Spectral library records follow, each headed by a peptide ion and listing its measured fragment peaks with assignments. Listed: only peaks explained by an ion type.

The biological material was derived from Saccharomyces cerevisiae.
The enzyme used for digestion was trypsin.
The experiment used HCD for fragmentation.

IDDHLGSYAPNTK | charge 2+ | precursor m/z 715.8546
837.417 (int. 1.00) y8
459.260 (int. 0.98) y4
481.208 (int. 0.58) b4
972.449 (int. 0.48) b9
950.501 (int. 0.44) y9
453.213 (int. 0.44) a4
594.293 (int. 0.41) b5
566.298 (int. 0.33) a5
601.798 (int. 0.29) y11^2
129.103 (int. 0.26) y1-H2O
248.162 (int. 0.24) y2
530.297 (int. 0.23) y5
147.114 (int. 0.23) y1
544.285 (int. 0.22) y10^2
707.346 (int. 0.20) prec-NH3^2
110.072 (int. 0.20) immonium H
253.095 (int. 0.20) int(DH)
706.847 (int. 0.18) prec-H2O^2
659.313 (int. 0.17) y12^2
901.411 (int. 0.16) b8
883.401 (int. 0.16) b8-H2O
229.120 (int. 0.16) b2
780.396 (int. 0.13) y7
442.234 (int. 0.12) y4-NH3
651.314 (int. 0.11) b6
313.153 (int. 0.10) int(PNT)
954.440 (int. 0.10) b9-H2O
693.362 (int. 0.10) y6
201.125 (int. 0.09) a2
251.152 (int. 0.09) int(HL)
738.348 (int. 0.09) b7
441.249 (int. 0.09) y4-H2O
366.180 (int. 0.09) int(DHL)
136.077 (int. 0.08) immonium Y
130.087 (int. 0.08) y1-NH3
944.460 (int. 0.08) a9
535.251 (int. 0.08) b10^2
212.105 (int. 0.08) int(PN)
225.100 (int. 0.08) int(DH-CO)
368.124 (int. 0.07) int(DDH)
230.152 (int. 0.07) y2-H2O
Reliability: very high